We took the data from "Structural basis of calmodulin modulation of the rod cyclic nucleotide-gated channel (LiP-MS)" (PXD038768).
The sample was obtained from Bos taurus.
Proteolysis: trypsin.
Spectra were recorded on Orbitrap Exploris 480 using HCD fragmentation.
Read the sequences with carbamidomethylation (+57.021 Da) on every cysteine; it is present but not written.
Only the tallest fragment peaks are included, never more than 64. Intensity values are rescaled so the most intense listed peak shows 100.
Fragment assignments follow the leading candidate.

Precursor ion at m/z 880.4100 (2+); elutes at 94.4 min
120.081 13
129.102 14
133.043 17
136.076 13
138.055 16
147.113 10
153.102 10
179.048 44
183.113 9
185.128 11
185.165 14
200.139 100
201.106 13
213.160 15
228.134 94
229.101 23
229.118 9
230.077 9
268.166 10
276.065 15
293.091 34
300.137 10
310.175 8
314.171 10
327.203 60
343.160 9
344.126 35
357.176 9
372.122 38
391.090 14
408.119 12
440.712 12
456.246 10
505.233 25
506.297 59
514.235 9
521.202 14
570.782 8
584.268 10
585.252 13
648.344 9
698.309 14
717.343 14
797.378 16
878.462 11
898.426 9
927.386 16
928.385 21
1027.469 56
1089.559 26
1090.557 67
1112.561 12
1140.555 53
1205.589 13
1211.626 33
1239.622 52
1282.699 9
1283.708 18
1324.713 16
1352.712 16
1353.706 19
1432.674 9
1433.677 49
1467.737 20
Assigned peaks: 1027.47 is b9 | 1140.56 is b10 | 1239.62 is b11 | 179.05 is y1 | 293.09 is y2 | 1211.63 is a11 | 505.23 is b9-H2O^2 | 1467.74 is b13 | 1353.71 is b12 iso1 | 133.04 is C(cam) immonium | 1352.71 is b12 | 1324.71 is a12 | 797.38 is b7 | 276.07 is y2-NH3 | 698.31 is b6 | 521.20 is y4 | 391.09 is y3-NH3 | 1112.56 is a10 | 408.12 is y3 | 440.71 is b8-H2O^2 | 898.43 is b8 | 514.24 is b9^2 | 343.16 is int LDN | 570.78 is b10^2
Interpretation: DRAPEEVTELVLDNC (secure, 99%)
Modified residues: only the fixed ones
Chemical formula: C72H118N20O29S
Calculated monoisotopic mass: 1758.8094 Da
Error: -2.3 ppm
Intensity explained: 37%
Bonds covered: 9 of 14
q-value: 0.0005
Source protein: Acidic leucine-rich nuclear phosphoprotein 32 family member (ANP32E, Q0VCH0)
Organism: Bos taurus
Specificity: one end was not made by the enzyme
Order not shown by the fragments: D1-E6